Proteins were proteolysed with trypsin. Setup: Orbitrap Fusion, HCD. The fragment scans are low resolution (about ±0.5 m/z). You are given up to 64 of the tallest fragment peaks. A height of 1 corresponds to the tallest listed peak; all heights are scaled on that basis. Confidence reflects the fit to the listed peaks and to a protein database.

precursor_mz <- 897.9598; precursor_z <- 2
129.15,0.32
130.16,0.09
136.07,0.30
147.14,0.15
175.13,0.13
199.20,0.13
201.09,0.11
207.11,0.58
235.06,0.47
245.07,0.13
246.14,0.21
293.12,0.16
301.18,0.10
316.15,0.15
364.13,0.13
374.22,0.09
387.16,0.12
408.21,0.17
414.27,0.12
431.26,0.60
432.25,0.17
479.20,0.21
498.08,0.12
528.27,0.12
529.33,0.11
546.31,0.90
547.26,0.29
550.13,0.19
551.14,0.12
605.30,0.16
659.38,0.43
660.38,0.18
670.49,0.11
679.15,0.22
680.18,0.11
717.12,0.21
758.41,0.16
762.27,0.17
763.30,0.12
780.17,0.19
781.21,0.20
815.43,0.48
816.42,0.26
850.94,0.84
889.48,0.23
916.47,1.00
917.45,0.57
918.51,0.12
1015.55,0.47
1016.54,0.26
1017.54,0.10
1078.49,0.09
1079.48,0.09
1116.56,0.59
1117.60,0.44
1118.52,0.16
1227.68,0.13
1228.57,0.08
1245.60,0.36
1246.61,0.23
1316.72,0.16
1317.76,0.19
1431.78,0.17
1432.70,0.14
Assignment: AYEDAETVTGVIN[+0.9840]GKVK
Confidence: 0.98
Could also be: none
Monoisotopic mass: 1793.9047 Da
Mass error: +0.2 ppm
Intensity explained: 74%
Backbone bonds with an ion: 15 of 16
Neutral mass: 1793.905 Da
Peaks accounted for:
129.15	y(1)-H2O
136.07	immonium Y
147.14	y(1)
207.11	a(2)
235.06	b(2)
246.14	y(2)
364.13	b(3)
374.22	y(3)
408.21	y(8)²⁺
414.27	y(4)-NH3
431.26	y(4)
432.25	y(4)+i
479.20	b(4)
528.27	y(5)-H2O
546.31	y(5)
547.26	y(5)+i
550.13	b(5)
659.38	y(6)
660.38	y(6)+i
679.15	b(6)
680.18	b(6)+i
758.41	y(7)
762.27	b(7)-H2O
780.17	b(7)
815.43	y(8)
816.42	y(8)+i
916.47	y(9)
917.45	y(9)+i
1015.55	y(10)
1016.54	y(10)+i
1116.56	y(11)
1117.60	y(11)+i
1227.68	y(12)-H2O
1228.57	y(12)-H2O+i
1245.60	y(12)
1246.61	y(12)+i
1316.72	y(13)
1431.78	y(14)
1432.70	y(14)+i